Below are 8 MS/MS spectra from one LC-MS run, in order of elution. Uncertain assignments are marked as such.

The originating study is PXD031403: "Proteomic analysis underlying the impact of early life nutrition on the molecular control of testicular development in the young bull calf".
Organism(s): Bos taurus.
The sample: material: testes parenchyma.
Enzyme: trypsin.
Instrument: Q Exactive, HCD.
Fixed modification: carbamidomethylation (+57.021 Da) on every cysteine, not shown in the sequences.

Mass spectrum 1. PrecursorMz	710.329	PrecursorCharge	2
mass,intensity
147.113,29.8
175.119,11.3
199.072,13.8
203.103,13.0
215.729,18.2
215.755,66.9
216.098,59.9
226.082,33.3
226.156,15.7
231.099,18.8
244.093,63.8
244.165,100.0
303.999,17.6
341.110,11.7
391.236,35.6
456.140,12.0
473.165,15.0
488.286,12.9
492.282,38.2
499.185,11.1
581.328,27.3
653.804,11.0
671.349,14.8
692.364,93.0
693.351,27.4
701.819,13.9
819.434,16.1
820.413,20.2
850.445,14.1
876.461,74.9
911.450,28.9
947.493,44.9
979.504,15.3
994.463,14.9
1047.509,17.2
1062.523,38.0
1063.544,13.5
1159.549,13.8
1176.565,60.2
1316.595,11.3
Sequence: NENDAGNNVTFPK
ID confidence: 0.99
Could also be: none
PTMs: none
Elemental formula: C59H90N18O23
Calculated monoisotopic mass: 1418.6426 Da
Protein's organism: Bos taurus
Precursor neutral mass: 1418.643 Da
Marked peaks:
| m/z | ion |
|---|---|
| 147.113 | y_1+ |
| 244.165 | y_2+ |
| 391.236 | y_3+ |
| 492.282 | y_4+ |
| 819.434 | y_7+ |
| 876.461 | y_8+ |
| 947.493 | y_9+ |
| 1062.523 | y_10+ |
| 1176.565 | y_11+ |
| 244.093 | b_2+ |
| 473.165 | b_4+ |
| 226.156 | y_2-H2O+ |
| 226.082 | b_2-H2O+ |
| 341.110 | b_3-NH3+ |
| 456.140 | b_4-NH3+ |
| 216.098 | a_2+ |
| 701.819 | parent-NH3++ |

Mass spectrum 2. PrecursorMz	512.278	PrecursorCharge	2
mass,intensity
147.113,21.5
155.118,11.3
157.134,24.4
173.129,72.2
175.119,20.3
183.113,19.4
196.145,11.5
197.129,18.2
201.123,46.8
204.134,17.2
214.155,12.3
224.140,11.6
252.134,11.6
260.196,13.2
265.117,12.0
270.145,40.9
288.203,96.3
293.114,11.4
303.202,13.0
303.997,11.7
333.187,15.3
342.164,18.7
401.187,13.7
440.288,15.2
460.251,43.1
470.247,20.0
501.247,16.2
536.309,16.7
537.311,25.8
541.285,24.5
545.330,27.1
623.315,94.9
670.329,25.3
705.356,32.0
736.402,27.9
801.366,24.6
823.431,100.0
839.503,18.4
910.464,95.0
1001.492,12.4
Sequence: ISSLYGDLR
ID confidence: 0.99
Could also be: none
PTMs: none
Elemental formula: C45H74N12O15
Calculated monoisotopic mass: 1022.5397 Da
Protein's organism: Bos taurus
Precursor neutral mass: 1022.541 Da
Marked peaks:
| m/z | ion |
|---|---|
| 175.119 | y_1+ |
| 288.203 | y_2+ |
| 460.251 | y_4+ |
| 623.315 | y_5+ |
| 736.402 | y_6+ |
| 823.431 | y_7+ |
| 910.464 | y_8+ |
| 201.123 | b_2+ |
| 183.113 | b_2-H2O+ |
| 270.145 | b_3-H2O+ |
| 173.129 | a_2+ |
Probable second peptide in the scan: QLYESLMEAHASR, charge 3, m/z 512.25; its peaks: y_3+ 333.187, y_4+ 470.247, y_5+ 541.285, y_6+ 670.329, y_7+ 801.366

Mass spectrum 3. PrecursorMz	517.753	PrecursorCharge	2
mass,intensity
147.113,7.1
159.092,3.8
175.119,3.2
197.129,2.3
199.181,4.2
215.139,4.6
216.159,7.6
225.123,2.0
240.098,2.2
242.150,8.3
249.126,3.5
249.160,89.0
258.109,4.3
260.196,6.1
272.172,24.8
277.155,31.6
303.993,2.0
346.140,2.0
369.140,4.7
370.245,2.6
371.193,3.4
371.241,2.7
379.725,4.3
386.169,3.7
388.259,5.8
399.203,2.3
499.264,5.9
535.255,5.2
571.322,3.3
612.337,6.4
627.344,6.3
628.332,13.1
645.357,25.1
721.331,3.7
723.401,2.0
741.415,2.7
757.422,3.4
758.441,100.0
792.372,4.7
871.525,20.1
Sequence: ELAWCVEK
ID confidence: 0.90
Could also be: none
PTMs: only the fixed ones
Elemental formula: C46H71N11O14S
Calculated monoisotopic mass: 1033.4903 Da
Precursor neutral mass: 1033.491 Da
Marked peaks:
| m/z | ion |
|---|---|
| 147.113 | y_1+ |
| 535.255 | y_4+ |
| 721.331 | y_5+ |
| 792.372 | y_6+ |
| 225.123 | b_2-H2O+ |
| 215.139 | a_2+ |
| 159.092 | W immonium |

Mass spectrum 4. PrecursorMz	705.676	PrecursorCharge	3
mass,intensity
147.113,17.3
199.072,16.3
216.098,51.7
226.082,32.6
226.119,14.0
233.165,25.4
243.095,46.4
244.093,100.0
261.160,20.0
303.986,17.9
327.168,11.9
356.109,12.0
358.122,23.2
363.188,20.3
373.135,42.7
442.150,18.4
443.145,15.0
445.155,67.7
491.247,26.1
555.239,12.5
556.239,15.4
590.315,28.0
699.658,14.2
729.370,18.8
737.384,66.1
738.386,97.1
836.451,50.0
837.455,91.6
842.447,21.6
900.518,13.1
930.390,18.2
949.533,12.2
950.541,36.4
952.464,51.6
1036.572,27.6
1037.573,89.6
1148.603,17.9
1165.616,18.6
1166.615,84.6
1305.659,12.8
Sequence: RPEFQALLTESESEHGER
ID confidence: 0.60
Could also be: none
Precursor neutral mass: 2114.006 Da
Marked peaks:
| m/z | ion |
|---|---|
| 930.390 | y_8+ |
| 729.370 | b_6+ |
| 842.447 | b_7+ |
| 699.658 | parent-H2O+++ |

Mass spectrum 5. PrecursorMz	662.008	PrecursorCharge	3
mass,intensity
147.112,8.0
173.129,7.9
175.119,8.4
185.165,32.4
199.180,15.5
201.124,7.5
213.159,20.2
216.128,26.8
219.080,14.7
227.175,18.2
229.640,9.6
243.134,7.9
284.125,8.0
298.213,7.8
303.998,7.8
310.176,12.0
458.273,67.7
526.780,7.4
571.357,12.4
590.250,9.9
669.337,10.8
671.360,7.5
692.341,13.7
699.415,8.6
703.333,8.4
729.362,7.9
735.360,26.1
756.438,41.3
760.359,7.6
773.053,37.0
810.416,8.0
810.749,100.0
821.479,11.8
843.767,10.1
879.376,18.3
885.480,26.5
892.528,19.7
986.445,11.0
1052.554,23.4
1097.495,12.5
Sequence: AM(ox)IEEIGPELEGQIPVSR
ID confidence: 0.99
Could also be: none
PTMs: oxidation on M2
Elemental formula: C85H142N22O30S
Calculated monoisotopic mass: 1982.9983 Da
Protein's organism: Bos taurus
Precursor neutral mass: 1983.002 Da
Marked peaks:
| m/z | ion |
|---|---|
| 175.119 | y_1+ |
| 458.273 | y_4+ |
| 229.640 | y_4++ |
| 571.357 | y_5+ |
| 699.415 | y_6+ |
| 756.438 | y_7+ |
| 885.480 | y_8+ |
| 219.080 | b_2+ |
| 590.250 | b_5+ |
| 703.333 | b_6+ |
| 760.359 | b_7+ |
| 986.445 | b_9+ |
| 284.125 | internal GPE |

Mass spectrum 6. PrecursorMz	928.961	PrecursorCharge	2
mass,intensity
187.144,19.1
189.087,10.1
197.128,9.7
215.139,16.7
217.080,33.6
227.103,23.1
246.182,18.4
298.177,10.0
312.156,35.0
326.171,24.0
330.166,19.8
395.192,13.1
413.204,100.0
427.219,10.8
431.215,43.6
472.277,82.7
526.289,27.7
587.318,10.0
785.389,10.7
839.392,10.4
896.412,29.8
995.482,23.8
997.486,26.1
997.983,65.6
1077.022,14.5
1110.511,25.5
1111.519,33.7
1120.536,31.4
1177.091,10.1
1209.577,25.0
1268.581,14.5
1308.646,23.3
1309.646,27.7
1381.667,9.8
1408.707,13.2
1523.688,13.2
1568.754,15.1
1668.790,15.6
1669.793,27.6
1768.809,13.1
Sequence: QALYLMFDTSQESPVK
ID confidence: 0.60
Could also be: none
Precursor neutral mass: 1855.907 Da
Marked peaks:
| m/z | ion |
|---|---|
| 246.182 | y_2+ |
| 1268.581 | y_11+ |
| 1381.667 | y_12+ |
| 1120.536 | y_10-NH3+ |
Probable second peptide in the scan: DTLTISGTPEVTCVVVDVGHDDPEVK, charge 3, m/z 928.12; its peaks: b_2+ 217.080, b_3+ 330.166, b_4+ 431.215, y_4+ 472.277, y_7+ 839.392, y_8+ 896.412, y_9+ 995.482, y_10+ 1110.511, y_11+ 1209.577, y_12+ 1308.646, y_15+ 1668.790

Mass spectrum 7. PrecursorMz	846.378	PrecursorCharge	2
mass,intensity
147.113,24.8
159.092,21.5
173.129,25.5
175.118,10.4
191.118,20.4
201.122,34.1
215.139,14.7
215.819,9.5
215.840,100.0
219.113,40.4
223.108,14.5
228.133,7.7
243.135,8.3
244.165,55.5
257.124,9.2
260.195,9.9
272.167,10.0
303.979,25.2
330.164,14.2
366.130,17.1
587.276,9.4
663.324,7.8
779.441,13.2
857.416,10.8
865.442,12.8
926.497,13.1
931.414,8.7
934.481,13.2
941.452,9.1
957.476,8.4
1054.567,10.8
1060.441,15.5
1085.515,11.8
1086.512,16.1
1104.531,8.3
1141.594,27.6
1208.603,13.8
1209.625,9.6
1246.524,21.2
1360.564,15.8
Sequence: FALNGEEFMM(ox)FDPK
ID confidence: 0.50
Could also be: FALNGEEFM(ox)MFDPK (0.50)
Same sequence; the site is what is uncertain.
Protein's organism: Bos taurus
Precursor neutral mass: 1690.741 Da
Marked peaks for the first candidate:
| m/z | ion |
|---|---|
| 147.113 | y_1+ |
| 244.165 | y_2+ |
| 931.414 | y_7+ |
| 1060.441 | y_8+ |
| 1246.524 | y_10+ |
| 1360.564 | y_11+ |
| 219.113 | b_2+ |
| 191.118 | a_2+ |

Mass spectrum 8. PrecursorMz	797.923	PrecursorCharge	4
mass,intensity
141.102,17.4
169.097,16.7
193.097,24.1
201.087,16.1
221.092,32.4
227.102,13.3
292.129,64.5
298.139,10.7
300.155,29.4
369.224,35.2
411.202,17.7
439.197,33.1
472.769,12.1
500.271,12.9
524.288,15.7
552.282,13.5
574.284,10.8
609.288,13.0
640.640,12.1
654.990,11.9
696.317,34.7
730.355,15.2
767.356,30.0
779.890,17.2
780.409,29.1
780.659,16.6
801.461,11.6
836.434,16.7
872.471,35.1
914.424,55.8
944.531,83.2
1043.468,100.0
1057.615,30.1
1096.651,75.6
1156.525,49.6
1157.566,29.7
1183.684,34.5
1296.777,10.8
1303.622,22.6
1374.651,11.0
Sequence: APEYIPNAHQFGLAEGSHLVLPFNQLAVR
ID confidence: 0.60
Could also be: none
Precursor neutral mass: 3187.663 Da
Marked peaks:
| m/z | ion |
|---|---|
| 944.531 | y_8+ |
| 472.769 | y_8++ |
| 1057.615 | y_9+ |
| 872.471 | y_24+++ |
| 169.097 | b_2+ |
| 298.139 | b_3+ |
| 574.284 | b_5+ |
| 640.640 | b_18+++ |
| 141.102 | a_2+ |
Probable second peptide in the scan: GYAFIEFASFEDAK, charge 2, m/z 797.88; its peaks: b_2+ 221.092, b_3+ 292.129, b_4+ 439.197, b_5+ 552.282, y_5+ 609.288, y_6+ 696.317, y_7+ 767.356, y_8+ 914.424, y_9+ 1043.468, y_11+ 1303.622, y_12+ 1374.651